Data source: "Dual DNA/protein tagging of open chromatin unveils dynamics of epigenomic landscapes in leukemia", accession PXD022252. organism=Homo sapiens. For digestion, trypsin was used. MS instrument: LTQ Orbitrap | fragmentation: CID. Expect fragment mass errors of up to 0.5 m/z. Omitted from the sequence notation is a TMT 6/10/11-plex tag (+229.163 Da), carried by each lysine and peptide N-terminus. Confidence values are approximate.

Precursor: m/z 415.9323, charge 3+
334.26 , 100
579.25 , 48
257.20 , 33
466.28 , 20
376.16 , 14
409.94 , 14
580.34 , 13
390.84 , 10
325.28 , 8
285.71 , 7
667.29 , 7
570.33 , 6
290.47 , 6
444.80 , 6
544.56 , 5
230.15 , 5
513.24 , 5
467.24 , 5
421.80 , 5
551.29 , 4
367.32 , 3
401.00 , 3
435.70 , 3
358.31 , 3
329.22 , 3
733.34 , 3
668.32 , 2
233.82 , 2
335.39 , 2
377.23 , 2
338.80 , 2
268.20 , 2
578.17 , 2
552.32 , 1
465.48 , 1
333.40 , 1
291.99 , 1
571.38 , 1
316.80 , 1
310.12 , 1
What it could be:
1. VHLPGHK (99%)
Mods: only the fixed ones
Molecular formula: C52[13C]8H98N14[15N]2O12
Calculated mass: 1244.7759 Da
Species: Homo sapiens
Matched peaks: 376.16 -> y1 +K, 513.24 -> y2 +H, 257.20 -> y2++, 570.33 -> y3 +G, 285.71 -> y3++, 667.29 -> y4 +P, 334.26 -> y4++, 390.84 -> y5++ +L, 329.22 -> b1 +V, 466.28 -> b2 +H, 579.25 -> b3 +L, 733.34 -> b5 +PG, 367.32 -> b5++, 435.70 -> b6++ +H, 325.28 -> y4-H2O++, 551.29 -> a3, 409.94 -> prec-H2O+++, 377.23 -> y1 isotope, 467.24 -> b2 isotope, 571.38 -> y3 isotope, 580.34 -> b3 isotope, 668.32 -> y4 isotope